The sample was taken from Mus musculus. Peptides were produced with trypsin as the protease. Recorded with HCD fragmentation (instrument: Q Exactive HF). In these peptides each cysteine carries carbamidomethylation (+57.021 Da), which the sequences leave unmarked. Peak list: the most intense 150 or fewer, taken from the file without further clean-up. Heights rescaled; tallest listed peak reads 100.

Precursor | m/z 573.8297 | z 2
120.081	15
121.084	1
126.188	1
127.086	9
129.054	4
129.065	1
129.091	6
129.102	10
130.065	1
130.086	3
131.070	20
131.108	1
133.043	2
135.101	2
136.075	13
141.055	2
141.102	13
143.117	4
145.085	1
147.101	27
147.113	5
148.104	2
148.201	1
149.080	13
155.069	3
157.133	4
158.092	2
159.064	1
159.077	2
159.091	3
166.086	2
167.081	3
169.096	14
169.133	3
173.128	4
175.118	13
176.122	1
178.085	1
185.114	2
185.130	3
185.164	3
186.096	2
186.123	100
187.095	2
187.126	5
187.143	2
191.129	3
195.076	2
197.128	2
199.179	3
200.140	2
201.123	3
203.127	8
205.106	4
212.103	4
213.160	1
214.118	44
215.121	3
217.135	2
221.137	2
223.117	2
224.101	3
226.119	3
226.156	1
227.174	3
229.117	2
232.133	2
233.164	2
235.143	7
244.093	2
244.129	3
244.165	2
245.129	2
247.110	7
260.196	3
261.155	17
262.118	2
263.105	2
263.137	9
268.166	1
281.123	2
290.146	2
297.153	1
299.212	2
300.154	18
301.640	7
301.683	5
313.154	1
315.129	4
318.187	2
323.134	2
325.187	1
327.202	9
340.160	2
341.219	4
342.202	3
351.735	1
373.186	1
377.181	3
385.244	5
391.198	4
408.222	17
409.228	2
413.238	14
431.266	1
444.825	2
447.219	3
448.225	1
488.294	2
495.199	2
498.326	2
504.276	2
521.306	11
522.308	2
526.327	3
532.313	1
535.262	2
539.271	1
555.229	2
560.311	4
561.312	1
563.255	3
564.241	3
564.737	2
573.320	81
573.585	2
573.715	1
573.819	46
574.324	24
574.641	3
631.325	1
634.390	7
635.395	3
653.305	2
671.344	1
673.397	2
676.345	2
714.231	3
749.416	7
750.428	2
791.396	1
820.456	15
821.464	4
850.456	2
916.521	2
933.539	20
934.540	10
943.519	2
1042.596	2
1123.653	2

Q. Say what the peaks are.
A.
147.113 → y1
261.155 → y2
408.222 → y3
521.306 → y4
634.390 → y5
749.416 → y6
820.456 → y7
933.539 → y8
214.118 → b2
327.202 → b3
129.102 → y1-H2O
130.086 → y1-NH3
244.129 → y2-NH3
391.198 → y3-NH3
504.276 → y4-NH3
916.521 → y8-NH3
186.123 → a2
185.164 → VI-CO internal
199.179 → IL-CO internal
201.123 → DI-CO internal
213.160 → VI internal
227.174 → IL internal
229.117 → DI internal
262.118 → FN internal
300.154 → IAD internal
342.202 → DIL internal
413.238 → IADI internal
120.081 → imm(F)
121.084 → imm(F) iso1
187.126 → a2 iso1
215.121 → b2 iso1
409.228 → y3 iso1
522.308 → y4 iso1
635.395 → y5 iso1
821.464 → y7 iso1
934.540 → y8 iso1

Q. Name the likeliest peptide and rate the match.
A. NVIADILFNK - near certain

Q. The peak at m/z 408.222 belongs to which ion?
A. At m/z 408.222 the ion is y3, which denotes the last 3 residues (FNK), charge 1+.